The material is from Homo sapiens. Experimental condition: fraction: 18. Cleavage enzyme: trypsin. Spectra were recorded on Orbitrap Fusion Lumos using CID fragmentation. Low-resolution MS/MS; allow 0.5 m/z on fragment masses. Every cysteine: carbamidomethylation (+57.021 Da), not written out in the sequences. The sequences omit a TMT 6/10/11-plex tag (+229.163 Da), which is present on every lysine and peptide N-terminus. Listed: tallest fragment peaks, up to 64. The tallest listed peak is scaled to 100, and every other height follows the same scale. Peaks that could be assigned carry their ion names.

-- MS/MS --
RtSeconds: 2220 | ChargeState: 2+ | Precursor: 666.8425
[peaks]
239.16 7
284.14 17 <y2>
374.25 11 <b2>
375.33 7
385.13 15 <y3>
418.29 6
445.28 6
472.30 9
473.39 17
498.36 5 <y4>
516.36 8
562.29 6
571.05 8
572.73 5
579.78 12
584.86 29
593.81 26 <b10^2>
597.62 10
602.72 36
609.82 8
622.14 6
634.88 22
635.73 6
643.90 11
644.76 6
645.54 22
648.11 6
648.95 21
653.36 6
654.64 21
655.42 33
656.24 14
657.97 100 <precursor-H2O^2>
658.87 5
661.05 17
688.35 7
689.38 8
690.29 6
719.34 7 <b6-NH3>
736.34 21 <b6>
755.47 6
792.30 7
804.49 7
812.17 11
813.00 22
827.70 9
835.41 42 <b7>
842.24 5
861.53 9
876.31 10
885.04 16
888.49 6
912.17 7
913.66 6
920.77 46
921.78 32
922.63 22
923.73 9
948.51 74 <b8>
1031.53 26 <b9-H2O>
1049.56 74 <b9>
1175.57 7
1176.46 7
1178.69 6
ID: GSGSSMVLTHQ
Confidence: secure
Theoretical neutral mass: 1331.6706 Da | Intensity explained: 39% | Bonds covered: 6 of 10 | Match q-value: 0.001 | Protein: Isoform 2 of Glucose-6-phosphate exchanger SLC37A2 (SLC37A2, Q8TED4-2) | Measured neutral mass: 1331.670 Da | Order taken from the database: G1-S2, G3-M6